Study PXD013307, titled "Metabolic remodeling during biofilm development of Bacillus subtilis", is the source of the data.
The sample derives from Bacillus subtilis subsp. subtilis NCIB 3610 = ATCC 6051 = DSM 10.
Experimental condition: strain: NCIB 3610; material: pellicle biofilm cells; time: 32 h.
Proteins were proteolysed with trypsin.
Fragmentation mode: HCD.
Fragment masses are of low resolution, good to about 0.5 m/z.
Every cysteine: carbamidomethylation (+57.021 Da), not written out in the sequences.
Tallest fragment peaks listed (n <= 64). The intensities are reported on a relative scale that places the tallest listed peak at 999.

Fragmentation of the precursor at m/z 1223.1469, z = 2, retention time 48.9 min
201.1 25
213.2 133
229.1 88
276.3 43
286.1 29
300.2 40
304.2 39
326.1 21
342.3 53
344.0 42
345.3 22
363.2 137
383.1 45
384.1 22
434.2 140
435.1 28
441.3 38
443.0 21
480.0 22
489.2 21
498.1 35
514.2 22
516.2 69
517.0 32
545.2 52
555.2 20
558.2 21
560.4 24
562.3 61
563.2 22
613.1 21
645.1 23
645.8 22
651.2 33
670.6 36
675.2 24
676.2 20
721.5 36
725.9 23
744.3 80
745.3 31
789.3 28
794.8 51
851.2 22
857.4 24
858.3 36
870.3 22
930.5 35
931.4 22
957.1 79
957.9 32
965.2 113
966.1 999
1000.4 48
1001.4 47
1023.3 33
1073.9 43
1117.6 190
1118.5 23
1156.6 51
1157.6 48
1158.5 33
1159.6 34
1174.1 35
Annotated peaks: 213.2 b2, 276.3 y2, 300.2 b3, 345.3 y3-H2O, 363.2 y3, 434.2 y4, 435.1 y4 M+1, 516.2 b5, 517.0 b5 M+1, 562.3 y5, 563.2 y5 M+1, 744.3 b7, 745.3 b7 M+1, 789.3 y7, 857.4 b8, 965.2 y17(2+), 1156.6 y10
Proposed peptides:
  VISTDPMIFATIRPNNIQASEK | secure, 99%
Elemental formula: C107H177N29O34S
Mass error: +2.4 ppm
Intensity explained: 28%
Bond coverage: 11 of 21
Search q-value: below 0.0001
Taxon: Bacillus subtilis